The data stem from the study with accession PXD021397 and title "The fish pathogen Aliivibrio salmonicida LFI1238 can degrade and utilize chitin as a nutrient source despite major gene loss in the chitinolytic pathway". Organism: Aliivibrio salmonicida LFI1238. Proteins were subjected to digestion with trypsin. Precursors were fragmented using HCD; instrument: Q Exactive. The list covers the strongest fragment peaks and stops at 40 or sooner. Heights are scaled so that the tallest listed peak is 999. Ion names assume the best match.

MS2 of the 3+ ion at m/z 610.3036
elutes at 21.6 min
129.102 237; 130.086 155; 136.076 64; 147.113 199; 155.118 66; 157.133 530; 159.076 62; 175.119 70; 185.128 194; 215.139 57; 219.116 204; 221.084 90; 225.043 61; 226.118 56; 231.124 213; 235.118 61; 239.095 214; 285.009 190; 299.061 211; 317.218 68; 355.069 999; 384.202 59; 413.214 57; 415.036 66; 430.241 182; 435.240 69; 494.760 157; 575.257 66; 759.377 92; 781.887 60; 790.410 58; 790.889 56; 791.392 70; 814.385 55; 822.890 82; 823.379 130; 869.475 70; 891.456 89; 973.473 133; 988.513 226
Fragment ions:
mz,ion
147.113,y1 +K
317.218,y3 +GI
790.410,y7
891.456,y8 +T
988.513,y9 +P
494.760,y9++
822.890,y14++
185.128,b2 +AL
129.102,y1-H2O
130.086,y1-NH3
790.889,y14-CH4SO++
823.379,b7-H2O
157.133,a2
791.392,y14-CH4SO++ M+1
Peptide call: ALEM[Oxidation]DKHPTDMLNGIK
Confidence: highly likely, 90%
Close rivals: none close
Modified residues: oxidation on M4
Chemical formula: C77H129N21O26S2
Theoretical neutral mass: 1827.8859 Da
Explained intensity: 39%
Bonds covered: 6 of 15
Organism: Aliivibrio salmonicida
Measured neutral mass: 1827.889 Da
Order not fixed by the main ion series: A1-L2, E3-H7, D10-N13, G14-I15